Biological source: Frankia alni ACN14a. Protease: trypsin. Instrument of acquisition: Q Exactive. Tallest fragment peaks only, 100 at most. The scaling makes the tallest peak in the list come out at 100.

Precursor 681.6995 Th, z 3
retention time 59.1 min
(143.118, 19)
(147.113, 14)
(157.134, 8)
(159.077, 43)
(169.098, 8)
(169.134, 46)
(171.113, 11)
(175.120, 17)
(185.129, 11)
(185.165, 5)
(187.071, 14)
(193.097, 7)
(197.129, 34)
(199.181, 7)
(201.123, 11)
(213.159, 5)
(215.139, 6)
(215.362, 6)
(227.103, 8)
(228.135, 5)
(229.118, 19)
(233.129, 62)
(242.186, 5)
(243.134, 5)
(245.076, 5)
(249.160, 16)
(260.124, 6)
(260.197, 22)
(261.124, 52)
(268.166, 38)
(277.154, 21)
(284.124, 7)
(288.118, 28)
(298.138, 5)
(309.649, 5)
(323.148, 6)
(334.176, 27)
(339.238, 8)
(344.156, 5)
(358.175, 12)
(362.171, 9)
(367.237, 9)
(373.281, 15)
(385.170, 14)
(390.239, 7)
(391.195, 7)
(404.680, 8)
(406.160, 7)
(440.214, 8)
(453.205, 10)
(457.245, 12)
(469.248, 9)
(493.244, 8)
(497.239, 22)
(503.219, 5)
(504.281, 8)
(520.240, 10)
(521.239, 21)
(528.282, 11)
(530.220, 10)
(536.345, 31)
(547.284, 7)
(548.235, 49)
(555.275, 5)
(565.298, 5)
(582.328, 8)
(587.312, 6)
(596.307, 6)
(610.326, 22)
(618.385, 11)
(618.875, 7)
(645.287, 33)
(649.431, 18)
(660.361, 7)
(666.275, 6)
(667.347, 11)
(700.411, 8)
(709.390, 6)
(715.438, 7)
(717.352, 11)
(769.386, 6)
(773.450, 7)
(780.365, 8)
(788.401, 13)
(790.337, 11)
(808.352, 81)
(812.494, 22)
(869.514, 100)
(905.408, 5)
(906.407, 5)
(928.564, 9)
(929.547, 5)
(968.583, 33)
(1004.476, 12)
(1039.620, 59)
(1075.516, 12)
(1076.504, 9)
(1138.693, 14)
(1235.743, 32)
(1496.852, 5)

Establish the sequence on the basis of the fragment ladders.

The neutral mass is 2042.077 Da for the 3+ precursor at m/z 681.6995.

y series from the C-terminal end, starting value H2O + H+ (19.018):
y1 147.113: +128.095 = K
y2 260.197: +113.084 = L/I
y3 373.281: +113.084 = L/I
y4 536.345: +163.064 = Y
y5 649.431: +113.086 = L/I
y6 812.494: +163.063 = Y
y7 869.514: +57.020 = G
y8 968.583: +99.069 = V
y9 1039.620: +71.037 = A
y10 1138.693: +99.073 = V
y11 1235.743: +97.050 = P
From the last y ion to the intact peptide (MH+): 807.34 = an unread stretch

For the b series, read from the N-terminus and start from a proton (1.007):
b2 159.077: +158.070 = a gap that could be A + S, or G + T
b3 288.118: +129.041 = E
b4 385.170: +97.052 = P
b5 548.235: +163.065 = Y
b6 645.287: +97.052 = P
b7 808.352: +163.065 = Y
b8 905.408: +97.056 = P
b9 1004.476: +99.068 = V
b10 1075.516: +71.040 = A

Together the steps give <158.070>EPYPYPVAVGYLYLLK, with each open stretch written as its mass. I and L are not distinguished.

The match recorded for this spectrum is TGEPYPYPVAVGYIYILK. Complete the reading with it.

The gap of 158.070 is TG, calculated 158.069.
Whole peptide: calculated 2042.076 Da, measured 2042.077.

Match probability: 99%
Peak identities: y1 at 147.11; y2 at 260.20; y3 at 373.28; y4 at 536.35; y5 at 649.43; y6 at 812.49; y7 at 869.51; y8 at 968.58; y9 at 1039.62; y10 at 1138.69; y11 at 1235.74; b2 at 159.08; b3 at 288.12; b4 at 385.17; b5 at 548.24; b6 at 645.29; b7 at 808.35; b8 at 905.41; b9 at 1004.48; b10 at 1075.52; y2-H2O at 242.19; b5-H2O at 530.22; b7-H2O at 790.34; a3 at 260.12; a5 at 520.24; int(VA-CO) at 143.12; int(PV-CO) at 169.13; int(VA) at 171.11; int(GE) at 187.07; int(PV) at 197.13; int(EP) at 227.10; int(AVG) at 228.14; int(PY-CO) at 233.13; int(YI-CO) at 249.16; int(PY) at 261.12; int(PVA) at 268.17; int(YI) at 277.15; int(GEP) at 284.12; int(GYI) at 334.18; int(PYP) at 358.18; int(PVAV) at 367.24; int(IYI) at 390.24; int(PYPV) at 457.25; int(GYIY) at 497.24; int(PYPY) at 521.24; int(PYPVA) at 528.28; b8 isotope at 906.41